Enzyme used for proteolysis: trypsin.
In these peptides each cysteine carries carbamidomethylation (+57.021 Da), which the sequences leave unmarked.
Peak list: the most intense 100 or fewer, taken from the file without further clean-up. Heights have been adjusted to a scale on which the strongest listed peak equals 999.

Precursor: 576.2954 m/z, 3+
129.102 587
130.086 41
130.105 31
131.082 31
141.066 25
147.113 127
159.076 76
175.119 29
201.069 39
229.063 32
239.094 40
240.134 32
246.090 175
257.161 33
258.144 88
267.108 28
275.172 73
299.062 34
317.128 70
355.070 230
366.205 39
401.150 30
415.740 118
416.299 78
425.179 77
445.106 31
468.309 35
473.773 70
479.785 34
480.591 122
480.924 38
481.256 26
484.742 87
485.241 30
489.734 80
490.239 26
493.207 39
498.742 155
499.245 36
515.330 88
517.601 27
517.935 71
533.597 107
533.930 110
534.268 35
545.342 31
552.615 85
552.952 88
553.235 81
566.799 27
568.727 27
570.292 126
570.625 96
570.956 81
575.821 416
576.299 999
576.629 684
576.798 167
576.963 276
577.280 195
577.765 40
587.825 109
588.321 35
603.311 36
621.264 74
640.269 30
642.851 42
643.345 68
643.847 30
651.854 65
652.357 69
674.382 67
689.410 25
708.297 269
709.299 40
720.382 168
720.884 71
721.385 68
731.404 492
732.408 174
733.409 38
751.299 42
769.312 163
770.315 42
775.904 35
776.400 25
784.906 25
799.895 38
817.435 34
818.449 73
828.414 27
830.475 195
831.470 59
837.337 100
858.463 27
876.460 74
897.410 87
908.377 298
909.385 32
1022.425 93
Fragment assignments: y1 = 147.113 | y3 = 416.299 | y4 = 545.342 | y5 = 674.382 | y6 = 731.404 | y6 2+ = 366.205 | y7 = 830.475 | y7 2+ = 415.740 | y8 2+ = 479.785 | y10 2+ = 587.825 | y11 2+ = 651.854 | y12 2+ = 720.382 | y12 3+ = 480.591 | y13 2+ = 784.906 | y14 2+ = 828.414 | y14 3+ = 552.615 | b2 = 159.076 | b4 = 425.179 | b5 = 553.235 | b6 = 640.269 | b7 = 769.312 | b8 = 897.410 | b9 2+ = 498.742 | y1-H2O = 129.102 | y1-NH3 = 130.086 | y11-H2O 2+ = 642.851 | y11-NH3 2+ = 643.345 | y13-H2O 2+ = 775.904 | b2-H2O = 141.066 | b7-H2O = 751.299 | b9-H2O 2+ = 489.734 | a2 = 131.082 | p-H2O 3+ = 570.292 | p 3+ = 576.299 | int EK-H2O = 240.134 | int EK = 258.144 | int EH = 267.108 | y1-H2O M+1 = 130.105 | y12 3+ M+1 = 480.924 | y12 3+ M+2 = 481.256 | b9-H2O 2+ M+1 = 490.239 | b9 2+ M+1 = 499.245 | y14 3+ M+1 = 552.952 | p-H2O 3+ M+1 = 570.625 | p-H2O 3+ M+2 = 570.956 | p 3+ M+1 = 576.629 | p 3+ M+2 = 576.963 | y10 2+ M+1 = 588.321 | y11-NH3 2+ M+1 = 643.847 | y11 2+ M+1 = 652.357 | y12 2+ M+1 = 720.884 | y12 2+ M+2 = 721.385 | y6 M+1 = 732.408 | y6 M+2 = 733.409 | b7 M+1 = 770.315 | y13-H2O 2+ M+1 = 776.400
Possible peptides:
1. ASEHQSEKVGEEIRK (99%)
Intensity explained: 64%
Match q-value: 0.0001
Measured neutral mass: 1725.864 Da